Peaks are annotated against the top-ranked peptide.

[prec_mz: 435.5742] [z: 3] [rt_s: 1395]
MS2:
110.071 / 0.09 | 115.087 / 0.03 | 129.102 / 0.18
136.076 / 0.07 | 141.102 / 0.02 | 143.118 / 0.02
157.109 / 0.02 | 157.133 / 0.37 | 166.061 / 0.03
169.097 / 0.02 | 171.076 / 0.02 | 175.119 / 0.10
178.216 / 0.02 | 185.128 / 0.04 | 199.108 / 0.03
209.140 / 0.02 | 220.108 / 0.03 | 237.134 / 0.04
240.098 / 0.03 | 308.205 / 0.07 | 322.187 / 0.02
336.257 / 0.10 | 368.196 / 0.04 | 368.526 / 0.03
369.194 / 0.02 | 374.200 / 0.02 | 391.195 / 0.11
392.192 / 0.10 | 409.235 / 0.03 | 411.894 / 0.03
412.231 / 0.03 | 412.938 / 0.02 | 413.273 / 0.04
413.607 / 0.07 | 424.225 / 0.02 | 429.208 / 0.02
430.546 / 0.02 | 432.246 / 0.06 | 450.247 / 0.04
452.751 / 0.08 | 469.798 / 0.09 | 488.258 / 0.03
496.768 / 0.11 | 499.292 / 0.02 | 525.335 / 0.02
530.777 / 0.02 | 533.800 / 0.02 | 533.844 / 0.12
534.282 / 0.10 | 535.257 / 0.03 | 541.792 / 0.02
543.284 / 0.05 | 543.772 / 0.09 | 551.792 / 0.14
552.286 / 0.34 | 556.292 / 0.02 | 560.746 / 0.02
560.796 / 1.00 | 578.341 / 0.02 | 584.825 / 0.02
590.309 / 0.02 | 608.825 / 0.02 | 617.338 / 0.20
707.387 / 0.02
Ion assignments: y1 +R = 175.119; y2 +F = 322.187; y3 +Q = 450.247; y4 +K = 578.341; y5 +E = 707.387; y6^2 +R = 432.246; y7^2 +E = 496.768; y8^2 +Q = 560.796; y8^3 = 374.200; y9^2 +I = 617.338; y9^3 = 411.894; b2 +AI = 185.128; y1-18 = 157.109; y7-17^2 = 488.258; y8-18^2 = 551.792; y8-17^2 = 552.286; y9-17^2 = 608.825; a2 = 157.133; y9^3 M+1 = 412.231
Assignment: AIQEREKQFR, 0.99
Calculated mass: 1303.6997 Da
Precursor mass error: +0.8 ppm
Bonds covered: 9 of 9
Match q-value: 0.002
From protein: Rho guanine nucleotide exchange factor 18 (ARHGEF18, Q6ZSZ5)
Residues whose order the peaks leave open: none

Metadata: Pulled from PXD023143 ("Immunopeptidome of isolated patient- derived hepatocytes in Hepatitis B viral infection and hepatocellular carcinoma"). Taxonomy: Homo sapiens. Recorded for this sample: extract: HLA-I bound peptides (immunoprecipitation). The samples were not digested with a protease. Measured on Orbitrap Fusion Lumos (HCD).